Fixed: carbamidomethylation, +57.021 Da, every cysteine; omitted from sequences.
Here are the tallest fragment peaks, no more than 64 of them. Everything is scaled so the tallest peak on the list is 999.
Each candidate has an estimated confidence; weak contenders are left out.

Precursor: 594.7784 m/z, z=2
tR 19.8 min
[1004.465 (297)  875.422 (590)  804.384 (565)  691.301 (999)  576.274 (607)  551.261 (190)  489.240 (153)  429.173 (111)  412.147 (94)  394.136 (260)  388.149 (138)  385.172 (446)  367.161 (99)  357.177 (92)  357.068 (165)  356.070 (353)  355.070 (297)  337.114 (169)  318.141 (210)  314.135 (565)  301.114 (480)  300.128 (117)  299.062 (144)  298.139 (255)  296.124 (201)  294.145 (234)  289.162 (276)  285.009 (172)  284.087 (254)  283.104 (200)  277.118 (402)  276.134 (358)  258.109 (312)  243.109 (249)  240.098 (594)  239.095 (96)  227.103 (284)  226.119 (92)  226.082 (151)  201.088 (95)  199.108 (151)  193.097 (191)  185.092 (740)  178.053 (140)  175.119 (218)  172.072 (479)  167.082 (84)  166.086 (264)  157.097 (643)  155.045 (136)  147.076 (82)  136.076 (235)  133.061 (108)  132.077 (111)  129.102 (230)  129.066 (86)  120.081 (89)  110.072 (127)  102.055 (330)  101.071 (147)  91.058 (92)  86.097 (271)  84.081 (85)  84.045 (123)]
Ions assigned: 84.045 -> imm. E-18 | 86.097 -> imm. L/I | 102.055 -> imm. E | 157.097 -> a2 | 167.082 -> b2-18 | 175.119 -> y1 | 185.092 -> b2 | 199.108 -> PE-28 internal | 201.088 -> EA internal | 227.103 -> PE internal | 289.162 -> y2 | 296.124 -> b3-18 | 298.139 -> PEA internal | 314.135 -> b3 | 357.177 -> a4 | 367.161 -> b4-18 | 385.172 -> b4 | 489.240 -> y4 | 551.261 -> y10^2 | 576.274 -> y5 | 691.301 -> y6 | 804.384 -> y7 | 875.422 -> y8 | 1004.465 -> y9
ID: SPEAIDSAENR (0.99)
Monoisotopic mass: 1187.5418 Da
Explained intensity: 50%
Cleavages seen: 9 of 10
From protein: Multifunctional protein CAD (CAD, P27708)
Location: 1038-1048
Species: Homo sapiens
Peptide ends: one end was not made by the enzyme

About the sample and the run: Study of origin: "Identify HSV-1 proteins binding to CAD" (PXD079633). The sample was obtained from Homo sapiens. Sample details: strain: HEK293T; material: cell lysate; genotype: overexpression of Flag-tagged CAD; treatment: HSV-1 infection. Peptides were generated by digestion with trypsin. Setup: Q Exactive, HCD.